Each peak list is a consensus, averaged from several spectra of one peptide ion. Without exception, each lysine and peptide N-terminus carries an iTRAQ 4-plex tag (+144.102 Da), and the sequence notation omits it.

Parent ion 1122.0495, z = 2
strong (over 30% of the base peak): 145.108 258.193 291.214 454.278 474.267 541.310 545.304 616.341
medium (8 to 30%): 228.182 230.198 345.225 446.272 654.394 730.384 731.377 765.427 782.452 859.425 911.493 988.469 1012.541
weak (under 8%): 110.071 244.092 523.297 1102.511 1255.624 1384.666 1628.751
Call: ISEAANEENETEQISYK (prob. 0.99)
Modified residues: only the fixed ones; Formula: C89[13C]6H151N23[15N]2O37; Monoisotopic mass: 2242.0845 Da; Share of listed intensity explained: 98%; Residues the ladder does not order: none
Fragment ions: 145.108 tag ion, 230.198 a1, 244.092 int NE, 258.193 b1, 291.214 y1, 345.225 b2, 446.272 a3, 454.278 y2, 474.267 b3, 523.297 y3-H2O, 541.310 y3, 545.304 b4, 616.341 b5, 654.394 y4, 730.384 b6, 731.377 b6 isotope, 765.427 y5-NH3, 782.452 y5, 859.425 b7, 911.493 y6, 988.469 b8, 1012.541 y7, 1102.511 b9, 1255.624 y9, 1384.666 y10

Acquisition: Organism(s): Plasmodium falciparum. Fragmentation was carried out by HCD.